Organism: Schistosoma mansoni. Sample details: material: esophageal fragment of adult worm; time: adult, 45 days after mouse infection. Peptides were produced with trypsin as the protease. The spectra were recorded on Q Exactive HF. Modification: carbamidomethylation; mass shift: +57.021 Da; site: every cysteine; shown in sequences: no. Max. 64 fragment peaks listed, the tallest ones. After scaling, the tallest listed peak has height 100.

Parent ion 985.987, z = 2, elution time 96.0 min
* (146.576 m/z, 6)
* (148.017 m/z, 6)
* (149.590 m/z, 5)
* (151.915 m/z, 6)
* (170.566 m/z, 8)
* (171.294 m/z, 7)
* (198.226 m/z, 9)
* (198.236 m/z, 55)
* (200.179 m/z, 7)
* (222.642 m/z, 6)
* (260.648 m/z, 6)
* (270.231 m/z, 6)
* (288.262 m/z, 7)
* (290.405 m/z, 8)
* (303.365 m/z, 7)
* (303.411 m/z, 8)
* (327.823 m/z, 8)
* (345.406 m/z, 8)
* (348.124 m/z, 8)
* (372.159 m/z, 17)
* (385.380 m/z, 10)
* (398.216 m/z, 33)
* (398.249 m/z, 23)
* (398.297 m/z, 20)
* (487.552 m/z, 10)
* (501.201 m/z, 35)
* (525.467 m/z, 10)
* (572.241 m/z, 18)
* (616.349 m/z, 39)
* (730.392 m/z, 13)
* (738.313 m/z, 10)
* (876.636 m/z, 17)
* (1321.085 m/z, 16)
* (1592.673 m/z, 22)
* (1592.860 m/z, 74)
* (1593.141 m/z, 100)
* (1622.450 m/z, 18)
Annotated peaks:
372.16  b(3)
501.20  b(4)
572.24  b(5)
616.35  y(5)
730.39  y(6)
Putative peptide: (pyro)-QIM(ox)EAIEQWINPCVLK - 90%
Elemental formula: C88H139N21O26S2; Calculated mass: 1969.9642 Da; Intensity explained: 18%; Protein: Putative endophilin B1 (A0A3Q0KS21); Organism: Schistosoma mansoni; Observed mass: 1969.959 Da; Residues whose order the peaks leave open: Q1-M3, I6-I10, P12-K16